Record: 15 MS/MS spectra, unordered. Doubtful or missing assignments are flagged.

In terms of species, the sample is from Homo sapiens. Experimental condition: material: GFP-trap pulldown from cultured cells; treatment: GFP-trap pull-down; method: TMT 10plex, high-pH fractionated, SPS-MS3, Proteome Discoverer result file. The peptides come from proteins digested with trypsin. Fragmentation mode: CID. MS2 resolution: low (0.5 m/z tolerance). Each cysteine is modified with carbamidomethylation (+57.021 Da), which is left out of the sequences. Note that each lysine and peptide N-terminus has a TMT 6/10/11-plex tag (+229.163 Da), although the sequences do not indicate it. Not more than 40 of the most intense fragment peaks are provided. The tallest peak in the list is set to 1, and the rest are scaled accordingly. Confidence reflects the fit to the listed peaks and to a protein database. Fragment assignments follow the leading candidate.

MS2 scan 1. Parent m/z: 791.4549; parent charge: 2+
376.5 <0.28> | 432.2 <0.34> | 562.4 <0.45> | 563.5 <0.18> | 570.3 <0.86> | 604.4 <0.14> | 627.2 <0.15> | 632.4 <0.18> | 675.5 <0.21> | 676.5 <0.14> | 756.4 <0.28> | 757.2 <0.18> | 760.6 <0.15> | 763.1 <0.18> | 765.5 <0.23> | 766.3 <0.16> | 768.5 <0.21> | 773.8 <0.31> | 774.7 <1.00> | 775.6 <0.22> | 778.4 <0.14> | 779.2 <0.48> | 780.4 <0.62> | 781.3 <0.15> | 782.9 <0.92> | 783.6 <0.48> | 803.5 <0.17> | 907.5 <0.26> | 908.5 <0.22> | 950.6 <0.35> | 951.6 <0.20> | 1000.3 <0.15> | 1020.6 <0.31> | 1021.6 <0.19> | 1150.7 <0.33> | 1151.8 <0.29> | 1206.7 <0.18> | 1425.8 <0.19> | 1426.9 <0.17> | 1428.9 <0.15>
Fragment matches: y1 = 376.5 | y2 = 562.4 | y3 = 675.5 | y4 = 803.5 | y5 = 950.6 | y7 = 1150.7 | b2 = 432.2 | b4 = 632.4 | b6 = 907.5 | b7 = 1020.6 | b8 = 1206.7 | a4 = 604.4 | prec-H2O++ = 782.9 | y2 isotope = 563.5 | y5 isotope = 951.6 | b7 isotope = 1021.6 | y7 isotope = 1151.8
Peptide: SDSLFQLWK 0.99

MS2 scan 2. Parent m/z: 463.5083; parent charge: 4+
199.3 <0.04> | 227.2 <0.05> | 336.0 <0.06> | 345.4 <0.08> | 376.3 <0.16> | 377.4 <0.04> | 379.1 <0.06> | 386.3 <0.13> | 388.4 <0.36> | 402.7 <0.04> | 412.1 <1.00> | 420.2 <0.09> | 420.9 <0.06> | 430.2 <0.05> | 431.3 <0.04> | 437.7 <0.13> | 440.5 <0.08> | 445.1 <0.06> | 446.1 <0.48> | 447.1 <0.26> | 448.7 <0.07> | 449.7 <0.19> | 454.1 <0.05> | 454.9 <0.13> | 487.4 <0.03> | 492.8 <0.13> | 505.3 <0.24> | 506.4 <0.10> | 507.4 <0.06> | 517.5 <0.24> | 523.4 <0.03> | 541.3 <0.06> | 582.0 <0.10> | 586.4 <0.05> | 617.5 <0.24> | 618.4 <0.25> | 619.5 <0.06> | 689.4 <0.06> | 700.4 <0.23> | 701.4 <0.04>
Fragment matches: y1 = 376.3 | y2 = 505.3 | y3 = 618.4 | y4 = 689.4 | b1 = 386.3 | b6++ = 420.2 | b7++ = 448.7 | b8++ = 517.5 | b9++ = 582.0 | b9+++ = 388.4 | b10++ = 617.5 | b10+++ = 412.1 | b11+++ = 449.7 | b12+++ = 492.8 | y2-H2O = 487.4 | b3-NH3 = 523.4 | y4++ or b8+++ = 345.4 | y1 isotope = 377.4 | y2 isotope = 506.4
Peptide: RGPPSDGHEALEK 0.99

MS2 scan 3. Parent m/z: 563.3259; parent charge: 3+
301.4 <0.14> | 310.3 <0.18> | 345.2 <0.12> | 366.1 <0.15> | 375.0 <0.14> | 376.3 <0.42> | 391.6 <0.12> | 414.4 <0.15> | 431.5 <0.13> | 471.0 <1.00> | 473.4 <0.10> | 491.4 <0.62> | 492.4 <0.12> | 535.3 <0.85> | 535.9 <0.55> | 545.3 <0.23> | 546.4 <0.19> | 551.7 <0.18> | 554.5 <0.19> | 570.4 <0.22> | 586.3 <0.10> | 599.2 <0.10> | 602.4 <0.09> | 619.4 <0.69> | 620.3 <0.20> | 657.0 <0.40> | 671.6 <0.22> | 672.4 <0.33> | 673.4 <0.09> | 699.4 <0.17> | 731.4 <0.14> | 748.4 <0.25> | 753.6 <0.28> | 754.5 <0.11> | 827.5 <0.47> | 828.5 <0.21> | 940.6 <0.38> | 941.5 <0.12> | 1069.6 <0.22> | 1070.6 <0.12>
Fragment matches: y1 = 376.3 | y2 = 491.4 | y3 = 619.4 | y3++ = 310.3 | y4 = 748.4 | y4++ = 375.0 | y5++ = 431.5 | b3 = 570.4 | b4 = 699.4 | b5 = 827.5 | b5++ = 414.4 | b6 = 940.6 | b6++ = 471.0 | b7 = 1069.6 | b7++ = 535.3 | b9++ = 657.0 | y4-NH3 = 731.4 | y2 isotope = 492.4 | y3 isotope = 620.3 | b5 isotope = 828.5 | b6 isotope = 941.5 | b7 isotope = 1070.6
Peptide: NLIEQLEQDK 0.99

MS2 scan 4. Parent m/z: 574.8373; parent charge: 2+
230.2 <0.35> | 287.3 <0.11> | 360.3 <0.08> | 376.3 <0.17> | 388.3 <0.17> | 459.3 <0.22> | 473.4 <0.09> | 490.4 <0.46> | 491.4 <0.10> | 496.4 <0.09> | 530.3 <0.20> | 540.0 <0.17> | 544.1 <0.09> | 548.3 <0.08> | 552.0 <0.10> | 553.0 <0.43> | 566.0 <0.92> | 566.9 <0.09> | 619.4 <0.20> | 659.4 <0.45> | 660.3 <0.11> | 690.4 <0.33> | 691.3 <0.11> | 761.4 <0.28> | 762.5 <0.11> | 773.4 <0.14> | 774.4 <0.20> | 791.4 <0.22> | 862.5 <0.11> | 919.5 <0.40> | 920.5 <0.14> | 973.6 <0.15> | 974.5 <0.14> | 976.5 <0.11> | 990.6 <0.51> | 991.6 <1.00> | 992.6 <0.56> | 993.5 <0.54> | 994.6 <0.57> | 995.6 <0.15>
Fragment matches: y1 = 376.3 | y2 = 490.4 | y3 = 619.4 | y4 = 690.4 | y5 = 761.4 | y6 = 862.5 | b1 = 287.3 | b2 = 388.3 | b3 = 459.3 | b4 = 530.3 | b5 = 659.4 | b6 = 773.4 | y2-NH3 = 473.4 | a2 = 360.3 | prec-H2O++ = 566.0 | y2 isotope = 491.4 | b5 isotope = 660.3 | y4 isotope = 691.3 | y5 isotope = 762.5
Peptide: GTAAENK 0.99

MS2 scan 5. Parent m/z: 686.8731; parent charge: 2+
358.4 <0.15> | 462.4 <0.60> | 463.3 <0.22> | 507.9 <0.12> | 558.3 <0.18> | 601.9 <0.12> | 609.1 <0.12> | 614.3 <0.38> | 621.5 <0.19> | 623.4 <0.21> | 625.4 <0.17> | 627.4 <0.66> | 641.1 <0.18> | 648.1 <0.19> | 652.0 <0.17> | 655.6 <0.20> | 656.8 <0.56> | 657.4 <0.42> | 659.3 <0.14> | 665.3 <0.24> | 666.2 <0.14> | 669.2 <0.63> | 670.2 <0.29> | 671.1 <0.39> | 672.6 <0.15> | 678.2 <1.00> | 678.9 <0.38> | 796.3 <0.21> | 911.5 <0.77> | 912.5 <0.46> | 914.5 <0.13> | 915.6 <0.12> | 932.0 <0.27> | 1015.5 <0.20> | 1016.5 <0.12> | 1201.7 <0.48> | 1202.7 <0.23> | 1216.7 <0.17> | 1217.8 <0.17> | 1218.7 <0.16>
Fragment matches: y4 = 462.4 | y8 = 914.5 | y9 = 1015.5 | b1 = 358.4 | b5 = 796.3 | b6 = 911.5 | y6-NH3 = 659.3 | prec-H2O++ = 678.2 | y4 isotope = 463.3 | b6 isotope = 912.5 | y9 isotope = 1016.5
Peptide: QTHTVDSLSR 0.90

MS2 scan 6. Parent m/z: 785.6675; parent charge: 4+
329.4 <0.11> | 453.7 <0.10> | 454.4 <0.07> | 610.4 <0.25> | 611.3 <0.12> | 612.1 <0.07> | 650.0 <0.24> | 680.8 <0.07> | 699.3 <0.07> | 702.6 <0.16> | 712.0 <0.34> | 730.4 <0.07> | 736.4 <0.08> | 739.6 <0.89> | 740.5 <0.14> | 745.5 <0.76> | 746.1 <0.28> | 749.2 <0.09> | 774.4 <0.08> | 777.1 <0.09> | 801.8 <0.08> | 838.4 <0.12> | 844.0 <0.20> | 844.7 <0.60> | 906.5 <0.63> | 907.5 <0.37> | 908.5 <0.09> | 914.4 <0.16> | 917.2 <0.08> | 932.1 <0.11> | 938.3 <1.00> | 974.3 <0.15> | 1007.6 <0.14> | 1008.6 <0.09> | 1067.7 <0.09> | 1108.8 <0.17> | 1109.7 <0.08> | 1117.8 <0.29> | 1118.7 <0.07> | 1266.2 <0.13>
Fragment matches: y3 = 329.4 | y6 = 610.4 | y9 = 906.5 | y9++ = 453.7 | y10 = 1007.6 | b10++ = 699.3 | b14++ = 917.2 | b15++ = 974.3 | b15+++ = 650.0 | b16+++ = 712.0 | b17++ = 1117.8 | b17+++ = 745.5 | b19+++ = 801.8 | b22+++ = 914.4 | b23+++ = 938.3 | y13-H2O++ = 680.8 | b17-H2O++ = 1108.8 | y6 isotope = 611.3 | y9 isotope = 907.5 | y10 isotope = 1008.6
Peptide: LEQEVSRPIDHDLANWTPAQPLAPGR 0.90

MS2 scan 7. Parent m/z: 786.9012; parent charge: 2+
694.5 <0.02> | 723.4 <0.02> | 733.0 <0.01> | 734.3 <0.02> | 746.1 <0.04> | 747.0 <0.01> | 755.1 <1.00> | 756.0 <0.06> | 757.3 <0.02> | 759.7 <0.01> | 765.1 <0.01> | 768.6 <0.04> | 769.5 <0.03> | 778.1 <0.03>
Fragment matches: prec-H2O++ = 778.1
Peptide: STAM[Oxidation]NESSSGK 0.60; alternatively none of these 0.40

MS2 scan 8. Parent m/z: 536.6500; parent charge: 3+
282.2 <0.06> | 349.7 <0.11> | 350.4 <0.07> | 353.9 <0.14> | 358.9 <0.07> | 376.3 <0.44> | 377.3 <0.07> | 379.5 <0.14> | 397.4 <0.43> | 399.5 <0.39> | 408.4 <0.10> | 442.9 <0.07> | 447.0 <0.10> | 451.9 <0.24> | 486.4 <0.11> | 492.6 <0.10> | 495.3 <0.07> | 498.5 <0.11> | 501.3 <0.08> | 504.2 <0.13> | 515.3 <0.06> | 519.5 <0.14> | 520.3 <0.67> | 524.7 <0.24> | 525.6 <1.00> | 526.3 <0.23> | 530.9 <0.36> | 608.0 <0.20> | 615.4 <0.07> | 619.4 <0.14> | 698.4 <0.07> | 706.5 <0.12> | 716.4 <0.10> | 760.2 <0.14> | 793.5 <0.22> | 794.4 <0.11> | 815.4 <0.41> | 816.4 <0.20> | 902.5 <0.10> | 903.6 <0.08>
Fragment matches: y1 = 376.3 | y4 = 716.4 | y4++ = 358.9 | y5 = 815.4 | y5++ = 408.4 | y6 = 902.5 | y6++ = 451.9 | y7++ = 495.3 | b4 = 619.4 | b5 = 706.5 | b5++ = 353.9 | b6 = 793.5 | b6++ = 397.4 | b7++ = 447.0 | y4-H2O = 698.4 | y6-H2O++ = 442.9 | y7-H2O++ = 486.4 | b3-NH3 = 515.3 | b10-H2O++ = 608.0 | a3 = 504.2 | prec-H2O+++ = 530.9 | y1 isotope = 377.3 | b6 isotope = 794.4 | y5 isotope = 816.4
Peptide: SQSSSSVLINK 0.95

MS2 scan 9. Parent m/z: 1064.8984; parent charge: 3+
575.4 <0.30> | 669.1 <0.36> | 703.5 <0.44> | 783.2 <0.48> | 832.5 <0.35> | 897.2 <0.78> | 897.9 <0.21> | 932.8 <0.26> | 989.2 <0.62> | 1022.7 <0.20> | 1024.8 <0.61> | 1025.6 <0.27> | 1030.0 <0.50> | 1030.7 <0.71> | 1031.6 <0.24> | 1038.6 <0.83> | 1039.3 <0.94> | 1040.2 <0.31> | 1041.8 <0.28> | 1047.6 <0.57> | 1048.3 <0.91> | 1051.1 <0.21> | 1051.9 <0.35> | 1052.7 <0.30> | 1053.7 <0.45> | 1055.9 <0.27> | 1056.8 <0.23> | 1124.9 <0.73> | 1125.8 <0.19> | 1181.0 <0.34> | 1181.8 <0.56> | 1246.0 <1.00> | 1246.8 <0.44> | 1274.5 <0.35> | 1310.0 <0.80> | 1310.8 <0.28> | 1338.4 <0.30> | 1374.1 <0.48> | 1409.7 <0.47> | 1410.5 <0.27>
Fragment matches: y4 = 575.4 | y6 = 703.5 | y7 = 832.5 | b8++ = 669.1 | b10++ = 783.2 | b12++ = 897.2 | b13++ = 932.8 | b14++ = 989.2 | b15++ = 1024.8 | b17++ = 1124.9 | b18++ = 1181.0 | b19++ = 1246.0 | b20++ = 1274.5 | b21++ = 1310.0 | b22++ = 1338.4 | b24++ = 1409.7 | b16-H2O++ = 1051.1 | y23++ or b23++ = 1374.1
Peptide: SEDSTKDDIDLDALAAEIEGAGAAK 0.99

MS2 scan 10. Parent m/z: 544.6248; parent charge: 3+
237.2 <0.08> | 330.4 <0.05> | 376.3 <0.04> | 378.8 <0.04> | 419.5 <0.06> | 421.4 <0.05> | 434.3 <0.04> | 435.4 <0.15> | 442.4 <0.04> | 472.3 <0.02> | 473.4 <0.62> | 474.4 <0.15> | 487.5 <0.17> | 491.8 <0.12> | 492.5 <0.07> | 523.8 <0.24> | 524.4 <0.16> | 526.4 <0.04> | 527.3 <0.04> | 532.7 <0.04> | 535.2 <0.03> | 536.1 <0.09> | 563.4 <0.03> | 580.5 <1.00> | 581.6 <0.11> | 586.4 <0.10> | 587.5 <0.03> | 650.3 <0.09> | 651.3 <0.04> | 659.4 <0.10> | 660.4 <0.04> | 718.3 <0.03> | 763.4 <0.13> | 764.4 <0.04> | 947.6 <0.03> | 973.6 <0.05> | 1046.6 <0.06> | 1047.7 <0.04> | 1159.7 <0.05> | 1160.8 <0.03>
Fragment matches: y5 = 563.4 | y6 = 650.3 | y7 = 763.4 | y9 = 973.6 | y9++ = 487.5 | b4 = 659.4 | b6++ = 435.4 | b7++ = 491.8 | b8-H2O++ = 526.4 | y6 isotope = 651.3 | b4 isotope = 660.4 | y7 isotope = 764.4
Peptide: GFPQPILSEDGSR 0.90

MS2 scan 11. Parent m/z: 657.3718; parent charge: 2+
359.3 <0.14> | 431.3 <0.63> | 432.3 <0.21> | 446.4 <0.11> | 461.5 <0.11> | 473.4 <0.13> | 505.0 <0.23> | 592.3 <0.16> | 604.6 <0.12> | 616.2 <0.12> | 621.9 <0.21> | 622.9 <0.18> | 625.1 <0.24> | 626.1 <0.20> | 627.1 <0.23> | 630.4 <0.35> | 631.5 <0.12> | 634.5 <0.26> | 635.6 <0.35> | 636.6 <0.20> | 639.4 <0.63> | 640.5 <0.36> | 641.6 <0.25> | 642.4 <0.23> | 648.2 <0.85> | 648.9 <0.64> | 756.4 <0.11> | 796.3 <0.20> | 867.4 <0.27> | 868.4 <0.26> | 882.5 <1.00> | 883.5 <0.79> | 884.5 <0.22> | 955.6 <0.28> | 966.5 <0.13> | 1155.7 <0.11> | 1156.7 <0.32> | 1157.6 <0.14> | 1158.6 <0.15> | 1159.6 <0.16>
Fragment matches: y9 = 955.6 | b1 = 359.3 | b4 = 630.4 | y4 or b2 = 446.4 | prec-H2O++ = 648.2 | b4 isotope = 631.5
Peptide: ESLAHTASLR 0.90

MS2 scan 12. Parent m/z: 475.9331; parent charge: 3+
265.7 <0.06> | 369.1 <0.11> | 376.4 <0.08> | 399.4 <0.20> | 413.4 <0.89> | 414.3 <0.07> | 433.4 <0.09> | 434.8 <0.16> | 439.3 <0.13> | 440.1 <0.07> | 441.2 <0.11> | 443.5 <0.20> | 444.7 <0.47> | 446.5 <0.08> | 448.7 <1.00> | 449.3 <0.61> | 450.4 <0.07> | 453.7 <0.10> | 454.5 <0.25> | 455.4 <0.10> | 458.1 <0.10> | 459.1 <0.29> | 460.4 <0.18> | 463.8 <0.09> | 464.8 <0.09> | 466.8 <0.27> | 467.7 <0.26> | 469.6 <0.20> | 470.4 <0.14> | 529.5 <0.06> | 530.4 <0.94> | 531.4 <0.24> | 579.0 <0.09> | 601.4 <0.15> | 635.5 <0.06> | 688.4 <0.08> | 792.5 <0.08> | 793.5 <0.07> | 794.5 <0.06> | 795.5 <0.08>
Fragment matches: y1 = 376.4 | y2 = 433.4 | y3 = 530.4 | y3++ = 265.7 | y4 = 601.4 | y6 = 795.5 | b2 = 446.5 | b6 = 688.4 | b7++ = 413.4 | b8++ = 448.7 | y3 isotope = 531.4
Peptide: SEGAGGHAPGK 0.99

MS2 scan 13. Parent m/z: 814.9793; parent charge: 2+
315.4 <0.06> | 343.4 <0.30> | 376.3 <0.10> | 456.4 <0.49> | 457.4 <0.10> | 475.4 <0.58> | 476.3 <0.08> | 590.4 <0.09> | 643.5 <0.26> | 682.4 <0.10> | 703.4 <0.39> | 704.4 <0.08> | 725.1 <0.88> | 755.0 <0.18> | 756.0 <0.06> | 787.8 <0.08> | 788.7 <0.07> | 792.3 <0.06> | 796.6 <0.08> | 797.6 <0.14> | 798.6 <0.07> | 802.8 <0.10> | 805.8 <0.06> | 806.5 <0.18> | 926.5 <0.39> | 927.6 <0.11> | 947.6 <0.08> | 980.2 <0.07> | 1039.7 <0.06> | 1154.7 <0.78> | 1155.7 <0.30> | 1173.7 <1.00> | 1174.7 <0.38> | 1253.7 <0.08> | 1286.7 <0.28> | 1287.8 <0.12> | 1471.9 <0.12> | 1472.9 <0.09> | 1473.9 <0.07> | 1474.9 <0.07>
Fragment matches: y1 = 376.3 | y2 = 475.4 | y3 = 590.4 | y4 = 703.4 | y6 = 947.6 | y8 = 1173.7 | y9 = 1286.7 | b1 = 343.4 | b2 = 456.4 | b4 = 682.4 | b6 = 926.5 | b7 = 1039.7 | b8 = 1154.7 | b9 = 1253.7 | a1 = 315.4 | y2 isotope = 476.3 | y4 isotope = 704.4 | b6 isotope = 927.6 | b8 isotope = 1155.7 | y8 isotope = 1174.7 | y9 isotope = 1287.8
Peptide: LLPEEDLDVK 0.99

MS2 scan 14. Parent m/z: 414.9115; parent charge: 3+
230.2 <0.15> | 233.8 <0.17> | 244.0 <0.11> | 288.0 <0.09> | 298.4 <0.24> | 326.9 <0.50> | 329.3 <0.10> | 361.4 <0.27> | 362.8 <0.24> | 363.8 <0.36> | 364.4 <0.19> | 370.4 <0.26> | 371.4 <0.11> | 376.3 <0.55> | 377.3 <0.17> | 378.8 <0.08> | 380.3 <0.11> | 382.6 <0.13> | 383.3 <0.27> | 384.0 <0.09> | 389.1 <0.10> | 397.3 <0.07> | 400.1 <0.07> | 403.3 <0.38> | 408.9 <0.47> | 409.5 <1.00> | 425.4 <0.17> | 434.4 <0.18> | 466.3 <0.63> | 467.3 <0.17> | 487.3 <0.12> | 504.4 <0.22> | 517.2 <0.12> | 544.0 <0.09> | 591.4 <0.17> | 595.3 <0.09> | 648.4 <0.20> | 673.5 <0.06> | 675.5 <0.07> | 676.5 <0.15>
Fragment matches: y1 = 376.3 | y2 = 504.4 | y3 = 591.4 | y4 = 648.4 | b1 = 329.3 | b2 = 466.3 | b2++ = 233.8 | b3 = 595.3 | b3++ = 298.4 | b4++ = 326.9 | b5++ = 370.4 | b6++ = 434.4 | y2-NH3 = 487.3 | b5-H2O++ = 361.4 | b6-H2O++ = 425.4 | prec-H2O+++ = 408.9 | y1 isotope = 377.3 | b2 isotope = 467.3
Peptide: VHEGSQK 0.99

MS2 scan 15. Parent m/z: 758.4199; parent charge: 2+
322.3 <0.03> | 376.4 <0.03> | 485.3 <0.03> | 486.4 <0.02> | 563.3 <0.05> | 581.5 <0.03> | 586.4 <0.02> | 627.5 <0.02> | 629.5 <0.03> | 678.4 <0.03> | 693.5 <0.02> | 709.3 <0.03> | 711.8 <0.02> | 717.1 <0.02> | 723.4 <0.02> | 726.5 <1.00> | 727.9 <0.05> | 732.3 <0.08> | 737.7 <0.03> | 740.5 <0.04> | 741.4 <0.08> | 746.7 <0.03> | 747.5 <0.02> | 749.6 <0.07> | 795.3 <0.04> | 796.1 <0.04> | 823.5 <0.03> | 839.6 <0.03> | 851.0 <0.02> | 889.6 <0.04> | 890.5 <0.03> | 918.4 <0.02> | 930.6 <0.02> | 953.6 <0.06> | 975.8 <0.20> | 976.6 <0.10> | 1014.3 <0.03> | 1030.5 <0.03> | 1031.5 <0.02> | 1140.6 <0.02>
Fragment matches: y1 = 376.4 | y6 = 953.6 | b3 = 563.3 | b5 = 823.5 | b8 = 1140.6 | prec-H2O++ = 749.6
Peptide: SMDFIGM[Oxidation]IK 0.90